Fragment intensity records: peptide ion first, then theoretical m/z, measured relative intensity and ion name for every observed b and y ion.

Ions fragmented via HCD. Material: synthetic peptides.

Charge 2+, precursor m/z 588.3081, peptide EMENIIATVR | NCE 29
175.119 132 y1+
261.090 90 b2+
274.187 24 y2+
375.235 199 y3+
390.133 26 b3+
446.272 650 y4+
504.176 32 b4+
559.356 999 y5+
617.260 30 b5+
672.440 199 y6+
786.483 308 y7+
915.526 335 y8+

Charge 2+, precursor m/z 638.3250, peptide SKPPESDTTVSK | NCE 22
147.113 9 y1+
216.134 125 b2+
234.145 13 y2+
313.187 13 b3+
530.761 999 y10++
535.309 12 y5+
741.341 10 b7+
963.463 47 y9+
1060.516 216 y10+
1129.537 9 b11+

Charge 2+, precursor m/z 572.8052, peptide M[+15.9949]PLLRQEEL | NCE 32
132.102 639 y1+
245.095 343 b2+
358.180 328 b3+
442.737 148 b7++
499.287 215 y8++
507.258 215 b8++
674.347 498 y5+
787.431 999 y6+
884.466 147 b7+
900.515 860 y7+
997.568 797 y8+
1013.508 183 b8+

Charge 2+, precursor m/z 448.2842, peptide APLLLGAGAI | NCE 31
132.102 999 y1+
169.097 73 b2+
203.139 138 y2+
260.160 41 y3+
282.181 172 b3+
388.219 63 y5+
395.265 246 b4+
508.349 106 b5+
565.371 235 b6+
636.408 100 b7+
693.429 358 b8+
764.466 98 b9+

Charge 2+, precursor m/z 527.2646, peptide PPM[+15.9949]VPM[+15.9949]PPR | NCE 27
175.119 12 y1+
195.113 27 b2+
307.160 51 y5++
342.148 57 b3+
369.224 33 y3+
430.212 32 y7++
441.217 77 b4+
478.738 999 y8++
613.313 389 y5+
685.305 36 b6+
712.381 114 y6+
859.416 75 y7+
956.469 81 y8+

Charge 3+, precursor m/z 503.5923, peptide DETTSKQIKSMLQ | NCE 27
147.076 999 y1+
245.077 343 b2+
260.160 138 y2+
346.124 52 b3+
531.802 38 y9++
582.326 111 y10++
606.328 56 y5+
625.308 155 b11++
632.850 586 y11++
719.412 30 y6+
790.358 45 b7+
903.442 91 b8+

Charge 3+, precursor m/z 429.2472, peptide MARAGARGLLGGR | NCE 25
175.119 328 y1+
201.627 94 y4++
203.085 146 b2+
289.162 552 y3+
357.695 928 b7++
359.186 125 b3+
386.206 159 b8++
402.246 700 y4+
428.759 982 y9++
442.748 79 b9++
464.278 770 y10++
487.245 59 b5+
499.290 430 b10++
515.330 112 y5+
527.801 443 b11++
542.328 206 y11++
556.311 999 b12++
558.282 85 b6+
572.352 666 y6+

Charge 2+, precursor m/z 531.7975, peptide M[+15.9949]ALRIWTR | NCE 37
175.119 999 y1+
219.080 73 b2+
276.167 92 y2+
332.164 54 b3+
458.280 242 y7++
462.246 241 y3+
488.265 46 b4+
575.330 319 y4+
787.428 39 b6+
888.476 92 b7+

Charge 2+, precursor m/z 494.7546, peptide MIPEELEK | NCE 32
147.113 129 y1+
245.132 153 b2+
276.155 41 y2+
372.692 733 y6++
389.239 78 y3+
518.282 124 y4+
647.325 125 y5+
744.377 999 y6+
857.461 21 y7+

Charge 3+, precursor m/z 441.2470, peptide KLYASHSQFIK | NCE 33
147.113 958 y1+
204.136 999 y3++
242.186 122 b2+
260.197 247 y2+
350.692 90 b6++
380.211 244 y6++
394.208 120 b7++
407.265 151 y3+
423.727 251 y7++
458.238 177 b8++
459.246 298 y8++
531.772 122 b9++
535.324 136 y4+
540.777 387 y9++
563.319 84 b5+
597.319 101 y10++
622.356 604 y5+
759.415 221 y6+
846.447 349 y7+
915.468 50 b8+
917.484 449 y8+
1062.537 44 b9+
1080.547 62 y9+